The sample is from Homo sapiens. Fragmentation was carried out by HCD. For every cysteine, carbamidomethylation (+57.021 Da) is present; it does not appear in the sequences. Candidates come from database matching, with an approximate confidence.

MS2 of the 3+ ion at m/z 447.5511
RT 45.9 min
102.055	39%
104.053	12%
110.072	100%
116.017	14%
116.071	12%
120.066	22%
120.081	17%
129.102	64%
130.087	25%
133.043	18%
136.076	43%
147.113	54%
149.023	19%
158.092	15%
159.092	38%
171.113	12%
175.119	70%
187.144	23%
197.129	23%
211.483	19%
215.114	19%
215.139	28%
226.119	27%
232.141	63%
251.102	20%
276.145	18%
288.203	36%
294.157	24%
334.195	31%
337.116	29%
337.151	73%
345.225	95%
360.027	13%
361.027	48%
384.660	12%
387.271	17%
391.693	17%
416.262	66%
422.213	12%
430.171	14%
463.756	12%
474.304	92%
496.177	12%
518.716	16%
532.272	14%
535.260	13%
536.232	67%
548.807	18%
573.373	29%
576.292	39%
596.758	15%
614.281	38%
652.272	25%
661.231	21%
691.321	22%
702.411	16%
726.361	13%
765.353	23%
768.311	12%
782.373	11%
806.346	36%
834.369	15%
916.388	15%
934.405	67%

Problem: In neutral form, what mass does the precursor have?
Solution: 1339.631 Da; that is (m/z − 1.00728) times 3.

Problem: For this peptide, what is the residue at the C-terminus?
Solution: Arginine, i.e. R.

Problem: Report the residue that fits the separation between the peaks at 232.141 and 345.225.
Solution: A residue mass of 113.084, that of leucine or isoleucine (L/I), matches the observed gap of 113.084.

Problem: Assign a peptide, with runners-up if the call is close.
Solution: {"IGVHQDDCAIGR": "almost certain"}

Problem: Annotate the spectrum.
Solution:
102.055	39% unassigned
104.053	12% unassigned
110.072	100% H immonium
116.017	14% unassigned
116.071	12% unassigned
120.066	22% unassigned
120.081	17% unassigned
129.102	64% unassigned
130.087	25% unassigned
133.043	18% C(cam) immonium
136.076	43% unassigned
147.113	54% unassigned
149.023	19% unassigned
158.092	15% y1-NH3
159.092	38% unassigned
171.113	12% b2
175.119	70% y1
187.144	23% unassigned
197.129	23% unassigned
211.483	19% unassigned
215.114	19% y2-NH3
215.139	28% unassigned
226.119	27% unassigned
232.141	63% y2
251.102	20% unassigned
276.145	18% unassigned
288.203	36% unassigned
294.157	24% int. GVH
334.195	31% unassigned
337.116	29% unassigned
337.151	73% unassigned
345.225	95% y3
360.027	13% unassigned
361.027	48% unassigned
384.660	12% unassigned
387.271	17% unassigned
391.693	17% unassigned
416.262	66% y4
422.213	12% int. GVHQ
430.171	14% unassigned
463.756	12% unassigned
474.304	92% unassigned
496.177	12% int. HQDD
518.716	16% unassigned
532.272	14% unassigned
535.260	13% unassigned
536.232	67% y9(2+)
548.807	18% unassigned
573.373	29% unassigned
576.292	39% y5
596.758	15% unassigned
614.281	38% y11(2+)
652.272	25% unassigned
661.231	21% unassigned
691.321	22% y6
702.411	16% unassigned
726.361	13% unassigned
765.353	23% b7
768.311	12% unassigned
782.373	11% unassigned
806.346	36% y7
834.369	15% unassigned
916.388	15% y8-H2O
934.405	67% y8

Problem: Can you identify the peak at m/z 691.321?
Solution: The identity of the m/z 691.321 peak is y6: the last 6 residues (DCAIGR), charge 1+.

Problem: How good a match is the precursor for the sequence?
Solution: The error is +0.9 ppm relative to the theoretical m/z of 447.5507.